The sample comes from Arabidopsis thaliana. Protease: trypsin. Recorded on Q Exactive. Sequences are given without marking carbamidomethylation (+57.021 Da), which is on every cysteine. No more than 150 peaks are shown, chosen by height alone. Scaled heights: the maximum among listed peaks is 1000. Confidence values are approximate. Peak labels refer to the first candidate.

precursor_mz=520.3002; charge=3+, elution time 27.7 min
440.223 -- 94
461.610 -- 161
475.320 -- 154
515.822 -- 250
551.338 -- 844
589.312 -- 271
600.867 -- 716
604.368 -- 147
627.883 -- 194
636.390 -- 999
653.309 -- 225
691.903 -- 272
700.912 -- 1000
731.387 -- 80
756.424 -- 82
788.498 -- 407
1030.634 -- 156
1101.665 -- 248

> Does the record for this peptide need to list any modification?
None.

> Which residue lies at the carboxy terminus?
Lysine [K].

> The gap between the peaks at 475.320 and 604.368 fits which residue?
With a residue mass of 129.043, glutamate (E) matches the gap of 129.048.

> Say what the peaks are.
y4+ 475.320, y5+ 604.368, y7+ 788.498, y9+ 1030.634, y9++ 515.822, y10+ 1101.665, y10++ 551.338, y11++ 600.867, y12++ 636.390, y13++ 700.912, y12-NH3++ 627.883, y13-H2O++ 691.903, b5-H2O+ 440.223

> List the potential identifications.
GTEAVANKLAELSKK [99%]

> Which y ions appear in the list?
y4, y5, y7, y9, y10, y11, y12 and y13.

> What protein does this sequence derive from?
Phosphoglycerate kinase 2, chloroplastic (At1g56190, P50318), residues 407 to 421; the same sequence is also encoded elsewhere (other genes: 1).